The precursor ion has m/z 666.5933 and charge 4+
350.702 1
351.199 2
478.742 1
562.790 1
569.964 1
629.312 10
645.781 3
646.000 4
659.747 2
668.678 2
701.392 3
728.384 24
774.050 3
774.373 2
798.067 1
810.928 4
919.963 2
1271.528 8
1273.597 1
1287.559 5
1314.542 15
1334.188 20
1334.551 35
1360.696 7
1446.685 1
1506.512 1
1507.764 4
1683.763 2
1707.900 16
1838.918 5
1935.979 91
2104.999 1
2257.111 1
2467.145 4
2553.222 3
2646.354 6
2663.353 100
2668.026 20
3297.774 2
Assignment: QRTWGVPMSLFVHKDTEELHPR [probable, 90%]
PTMs: none; Chemical formula: C119H183N35O33S; Monoisotopic mass: 2662.3438 Da; Precursor mass error: +0.1 ppm; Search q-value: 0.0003; Protein: Isoleucine--tRNA ligase (ileS, Q8XA49); Location: 467-488; Protein's organism: Escherichia coli; Stretches of unproven order: Q1-G5, V12-H13, K14-H20, P21-R22
Fragment ions:
350.702 1 unknown
351.199 2 unknown
478.742 1 b8 2+
562.790 1 y9 2+
569.964 1 y14 3+
629.312 10 b5
645.781 3 unknown
646.000 4 y16 3+
659.747 2 unknown
668.678 2 unknown
701.392 3 unknown
728.384 24 b6
774.050 3 unknown
774.373 2 unknown
798.067 1 b20 3+
810.928 4 y13 2+
919.963 2 y15 2+
1271.528 8 unknown
1273.597 1 unknown
1287.559 5 unknown
1314.542 15 unknown
1334.188 20 unknown
1334.551 35 unknown
1360.696 7 y11
1446.685 1 unknown
1506.512 1 unknown
1507.764 4 y12
1683.763 2 unknown
1707.900 16 unknown
1838.918 5 y15
1935.979 91 y16
2104.999 1 unknown
2257.111 1 unknown
2467.145 4 unknown
2553.222 3 unknown
2646.354 6 unknown
2663.353 100 prec
2668.026 20 unknown
3297.774 2 unknown

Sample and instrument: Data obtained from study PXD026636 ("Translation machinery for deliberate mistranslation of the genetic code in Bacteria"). This sample is of Escherichia coli origin. Sample details: material: affinity-purified GFP-mCherry reporter protein; extract: trypsin and chymotrypsin digest. The enzyme used for digestion was trypsin. Mass spectrometer: timsTOF Pro.